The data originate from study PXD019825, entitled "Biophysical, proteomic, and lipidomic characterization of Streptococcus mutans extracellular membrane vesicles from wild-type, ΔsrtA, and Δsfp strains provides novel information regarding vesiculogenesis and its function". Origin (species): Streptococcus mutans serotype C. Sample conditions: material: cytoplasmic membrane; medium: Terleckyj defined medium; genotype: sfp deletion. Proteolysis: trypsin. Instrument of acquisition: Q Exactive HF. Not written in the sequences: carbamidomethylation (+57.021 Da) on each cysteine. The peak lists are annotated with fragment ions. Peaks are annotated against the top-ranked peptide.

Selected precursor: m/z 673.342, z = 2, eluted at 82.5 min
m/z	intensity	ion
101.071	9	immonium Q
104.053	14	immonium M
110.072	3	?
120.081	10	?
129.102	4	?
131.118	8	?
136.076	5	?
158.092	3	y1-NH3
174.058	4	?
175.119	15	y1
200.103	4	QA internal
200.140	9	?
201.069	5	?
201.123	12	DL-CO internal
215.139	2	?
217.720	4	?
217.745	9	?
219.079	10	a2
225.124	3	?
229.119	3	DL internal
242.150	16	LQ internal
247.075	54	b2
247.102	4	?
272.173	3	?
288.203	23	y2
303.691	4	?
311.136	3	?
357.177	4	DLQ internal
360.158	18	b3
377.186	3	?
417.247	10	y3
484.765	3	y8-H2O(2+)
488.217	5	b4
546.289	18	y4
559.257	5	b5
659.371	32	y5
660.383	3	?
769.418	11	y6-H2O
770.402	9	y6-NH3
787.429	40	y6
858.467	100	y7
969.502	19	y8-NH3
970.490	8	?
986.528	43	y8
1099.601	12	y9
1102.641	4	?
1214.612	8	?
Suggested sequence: MDLQAQLEELR, very strong
Chemical formula: C56H96N16O20S
Calculated mass: 1344.6708 Da
Explained intensity: 82%
Protein's organism: Streptococcus mutans
Observed mass: 1344.669 Da